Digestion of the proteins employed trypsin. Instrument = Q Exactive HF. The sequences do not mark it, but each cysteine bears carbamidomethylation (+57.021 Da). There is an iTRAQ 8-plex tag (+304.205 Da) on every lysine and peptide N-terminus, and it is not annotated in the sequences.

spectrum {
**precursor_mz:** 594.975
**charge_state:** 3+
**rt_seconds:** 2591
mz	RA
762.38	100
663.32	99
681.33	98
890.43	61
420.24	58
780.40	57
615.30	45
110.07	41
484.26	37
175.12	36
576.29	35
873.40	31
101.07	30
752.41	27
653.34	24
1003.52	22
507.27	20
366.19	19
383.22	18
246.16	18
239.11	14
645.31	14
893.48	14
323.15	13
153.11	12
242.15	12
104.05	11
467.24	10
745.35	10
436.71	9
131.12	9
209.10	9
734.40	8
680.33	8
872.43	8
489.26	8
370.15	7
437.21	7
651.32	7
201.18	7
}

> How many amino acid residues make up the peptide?
Its length is 13 residues.

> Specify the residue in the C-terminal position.
Arginine, symbol R.

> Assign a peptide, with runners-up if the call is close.
#1 DSSSVIQFMTHAR (prob. 0.99)

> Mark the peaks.
101.07: Q immonium, 104.05: M immonium, 110.07: H immonium, 175.12: y1, 209.10: int. HA, 239.11: int. TH, 242.15: int. IQ, 246.16: y2, 366.19: y3-NH3, 370.15: int. MTH, 383.22: y3, 420.24: b1, 436.71: y7-H2O++, 437.21: y7-NH3++, 467.24: y4-NH3, 484.26: y4, 489.26: b2-H2O, 507.27: b2, 576.29: b3-H2O, 615.30: y5, 653.34: a4, 663.32: b4-H2O, 681.33: b4, 745.35: y6-NH3, 752.41: a5, 762.38: y6, 780.40: b5, 872.43: y7-H2O, 873.40: y7-NH3, 890.43: y7, 893.48: b6, 1003.52: y8

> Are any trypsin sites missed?
None.

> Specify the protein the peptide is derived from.
Integrin alpha-9 (ITGA9, A0A452FI26), residues 930 to 942 (other genes whose proteins hold it: 4).

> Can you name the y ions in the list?
y1, y2, y3, y4, y5, y6, y7 and y8.

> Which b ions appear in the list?
b1, b2, b4, b5 and b6.